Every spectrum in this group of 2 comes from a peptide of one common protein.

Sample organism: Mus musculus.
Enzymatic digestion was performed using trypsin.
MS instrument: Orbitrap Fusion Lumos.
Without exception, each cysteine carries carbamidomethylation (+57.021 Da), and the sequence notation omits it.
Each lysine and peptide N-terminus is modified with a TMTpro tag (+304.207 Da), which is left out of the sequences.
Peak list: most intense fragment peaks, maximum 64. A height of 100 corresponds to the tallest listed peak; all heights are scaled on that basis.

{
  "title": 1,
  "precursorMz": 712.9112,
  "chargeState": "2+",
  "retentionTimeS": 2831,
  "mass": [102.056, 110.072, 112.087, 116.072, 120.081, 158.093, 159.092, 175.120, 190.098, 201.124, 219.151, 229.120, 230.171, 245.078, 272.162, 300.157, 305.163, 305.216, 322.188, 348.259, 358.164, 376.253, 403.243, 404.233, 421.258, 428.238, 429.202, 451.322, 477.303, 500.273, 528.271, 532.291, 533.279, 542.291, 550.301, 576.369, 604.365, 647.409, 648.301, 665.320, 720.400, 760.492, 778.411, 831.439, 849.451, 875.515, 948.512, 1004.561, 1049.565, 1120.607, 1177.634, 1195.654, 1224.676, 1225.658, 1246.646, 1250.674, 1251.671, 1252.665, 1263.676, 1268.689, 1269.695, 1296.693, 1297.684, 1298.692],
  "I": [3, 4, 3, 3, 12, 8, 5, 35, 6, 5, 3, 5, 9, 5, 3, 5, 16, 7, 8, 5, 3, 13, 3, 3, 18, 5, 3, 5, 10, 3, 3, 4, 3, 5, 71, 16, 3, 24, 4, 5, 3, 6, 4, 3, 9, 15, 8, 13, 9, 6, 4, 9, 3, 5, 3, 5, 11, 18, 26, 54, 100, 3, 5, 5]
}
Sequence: ATVALDEVFR
Probability: 99%
Peak annotations: 175.120 = y_1 | 322.188 = y_2 | 421.258 = y_3 | 550.301 = y_4 | 778.411 = y_6 | 849.451 = y_7 | 948.512 = y_8 | 1049.565 = y_9 | 376.253 = b_1 | 477.303 = b_2 | 576.369 = b_3 | 647.409 = b_4 | 760.492 = b_5 | 875.515 = b_6 | 1004.561 = b_7 | 158.093 = y_1-NH3 | 305.163 = y_2-NH3 | 403.243 = y_3-H2O | 404.233 = y_3-NH3 | 532.291 = y_4-H2O | 533.279 = y_4-NH3 | 648.301 = y_5-NH3 | 831.439 = y_7-H2O | 348.259 = a_1 | 201.124 = int(TV) | 229.120 = int(LD) | 245.078 = int(DE) | 272.162 = int(TVA) | 300.157 = int(ALD) | 358.164 = int(LDE) | 429.202 = int(ALDE) | 102.056 = immonium E | 112.087 = immonium R-NH3 | 120.081 = immonium F | 305.216 = tag ion

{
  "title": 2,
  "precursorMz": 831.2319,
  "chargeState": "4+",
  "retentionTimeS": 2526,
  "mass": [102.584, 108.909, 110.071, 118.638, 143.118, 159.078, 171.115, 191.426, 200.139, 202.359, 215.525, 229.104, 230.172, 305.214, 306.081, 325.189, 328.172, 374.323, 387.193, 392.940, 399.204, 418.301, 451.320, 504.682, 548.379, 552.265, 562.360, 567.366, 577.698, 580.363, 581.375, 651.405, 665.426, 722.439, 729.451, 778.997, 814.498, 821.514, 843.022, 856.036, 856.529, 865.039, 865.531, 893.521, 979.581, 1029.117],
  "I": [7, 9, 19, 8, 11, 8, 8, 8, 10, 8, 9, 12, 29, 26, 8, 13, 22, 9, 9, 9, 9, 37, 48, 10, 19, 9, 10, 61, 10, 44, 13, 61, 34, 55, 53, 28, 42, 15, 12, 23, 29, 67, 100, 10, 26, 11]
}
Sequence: LPEGKPVQVATPMVASSEAVAAEK
Probability: 98%
Peak annotations: 451.320 = y_1 | 580.363 = y_2 | 651.405 = y_3 | 722.439 = y_4 | 821.514 = y_5 | 893.521 = y_21^3 | 418.301 = b_1 | 567.366 = b_5^2 | 665.426 = b_7^2 | 729.451 = b_8^2 | 778.997 = b_9^2 | 814.498 = b_10^2 | 865.039 = b_11^2 | 562.360 = y_2-H2O | 856.036 = b_11-H2O^2 | 856.529 = b_11-NH3^2 | 143.118 = int(VA-CO) | 159.078 = int(AS) | 171.115 = int(VA) | 229.104 = int(PM) | 325.189 = int(PVQ) | 328.172 = int(PMV) | 305.214 = tag ion

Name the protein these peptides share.
Rab11 family-interacting protein 5 (Rab11fip5, Q8R361).

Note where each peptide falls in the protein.
ATVALDEVFR (127-136), LPEGKPVQVATPMVASSEAVAAEK (424-447).

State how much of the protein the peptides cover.
The peptides cover 34 of the 645 residues, i.e. 5%.